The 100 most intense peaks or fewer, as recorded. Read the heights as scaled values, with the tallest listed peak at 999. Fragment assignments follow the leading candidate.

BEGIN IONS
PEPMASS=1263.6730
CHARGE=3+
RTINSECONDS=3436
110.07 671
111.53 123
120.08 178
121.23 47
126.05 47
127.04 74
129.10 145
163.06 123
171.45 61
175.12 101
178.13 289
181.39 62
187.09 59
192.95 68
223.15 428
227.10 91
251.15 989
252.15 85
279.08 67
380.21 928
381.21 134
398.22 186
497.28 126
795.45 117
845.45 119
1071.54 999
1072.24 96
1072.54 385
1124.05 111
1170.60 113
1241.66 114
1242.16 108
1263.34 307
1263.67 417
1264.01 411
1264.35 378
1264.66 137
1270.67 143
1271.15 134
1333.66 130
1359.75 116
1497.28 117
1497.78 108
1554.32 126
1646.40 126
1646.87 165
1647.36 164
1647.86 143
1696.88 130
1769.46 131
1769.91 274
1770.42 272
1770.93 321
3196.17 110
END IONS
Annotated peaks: 110.07 [H immonium], 120.08 [F immonium], 175.12 [y1], 223.15 [a2], 227.10 [int(PE)], 251.15 [b2], 380.21 [b3-H2O], 381.21 [b3-H2O 13C], 398.22 [b3], 497.28 [b4], 795.45 [b7], 845.45 [y7], 1071.54 [y9], 1072.54 [y9 13C], 1170.60 [y10], 1241.66 [y20^2], 1242.16 [y20^2 13C], 1263.34 [parent^3], 1263.67 [parent^3 13C], 1264.01 [parent^3 13C2], 1264.35 [parent^3 13C3], 1333.66 [y11], 1497.28 [y25^2], 1497.78 [y25^2 13C], 1646.40 [y28^2], 1769.46 [y30^2]
Likeliest peptide: HLFVGQLIQNVGPIRAFWSKYYVPEVVTQNER at M+1
Confidence: 75%
Runners-up: HLFVGQLIQ(deam)NVGPIRAFWSKYYVPEVVTQNER (confidence 10%); HLFVGQLIQN(deam)VGPIRAFWSKYYVPEVVTQNER (confidence 5%)
Species: Homo sapiens

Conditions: The sample originates from Homo sapiens. The proteins underwent trypsin digestion. Fragmentation used: HCD.